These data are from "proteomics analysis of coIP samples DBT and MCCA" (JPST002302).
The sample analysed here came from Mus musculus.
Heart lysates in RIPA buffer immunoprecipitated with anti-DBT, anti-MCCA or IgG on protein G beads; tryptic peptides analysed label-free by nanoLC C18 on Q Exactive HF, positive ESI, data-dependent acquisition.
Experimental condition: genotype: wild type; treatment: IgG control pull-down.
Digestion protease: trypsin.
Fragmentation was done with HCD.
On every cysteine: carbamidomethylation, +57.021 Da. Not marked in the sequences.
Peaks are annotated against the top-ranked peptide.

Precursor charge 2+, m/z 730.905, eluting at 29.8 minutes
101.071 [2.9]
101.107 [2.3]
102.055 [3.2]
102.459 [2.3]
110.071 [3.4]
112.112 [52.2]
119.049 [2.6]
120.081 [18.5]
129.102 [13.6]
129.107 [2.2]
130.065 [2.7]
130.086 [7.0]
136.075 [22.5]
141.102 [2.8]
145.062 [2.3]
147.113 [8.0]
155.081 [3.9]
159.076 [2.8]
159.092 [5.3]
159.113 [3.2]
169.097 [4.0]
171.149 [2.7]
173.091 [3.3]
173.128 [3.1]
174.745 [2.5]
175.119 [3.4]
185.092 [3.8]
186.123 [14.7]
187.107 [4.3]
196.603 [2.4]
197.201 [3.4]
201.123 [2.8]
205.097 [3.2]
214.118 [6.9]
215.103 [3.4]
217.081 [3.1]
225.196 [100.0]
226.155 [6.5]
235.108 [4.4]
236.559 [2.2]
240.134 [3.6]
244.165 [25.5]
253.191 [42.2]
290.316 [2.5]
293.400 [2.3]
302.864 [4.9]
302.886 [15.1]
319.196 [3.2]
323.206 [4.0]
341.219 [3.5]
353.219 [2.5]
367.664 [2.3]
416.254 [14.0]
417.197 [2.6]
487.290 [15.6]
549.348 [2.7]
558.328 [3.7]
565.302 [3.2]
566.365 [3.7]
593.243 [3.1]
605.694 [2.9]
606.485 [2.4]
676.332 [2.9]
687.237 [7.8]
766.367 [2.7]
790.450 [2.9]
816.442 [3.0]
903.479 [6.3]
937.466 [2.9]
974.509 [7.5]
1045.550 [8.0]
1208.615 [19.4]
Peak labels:
immonium K: 101.107
a1: 112.112
y1-18: 129.102
y1-17: 130.086
immonium Y: 136.075
internal-SG: 145.062
y1: 147.113
internal-AS: 159.076
a2: 225.196
y2-18: 226.155
internal-YA: 235.108
y2: 244.165
b2: 253.191
b3: 416.254
internal-STLD: 417.197
b4: 487.290
b5: 558.328
y8: 816.442
y9: 903.479
b9: 974.509
y11: 1045.550
y12: 1208.615
Match: [Delta:H(2)C(2)]-LIYAASTLDSGVPK (85%)
Modifications: an acetaldehyde adduct on the N-terminus
Cleavages seen: 8 of 13
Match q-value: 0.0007
Residues the ladder does not order: L1-I2, T7-D9, S10-V12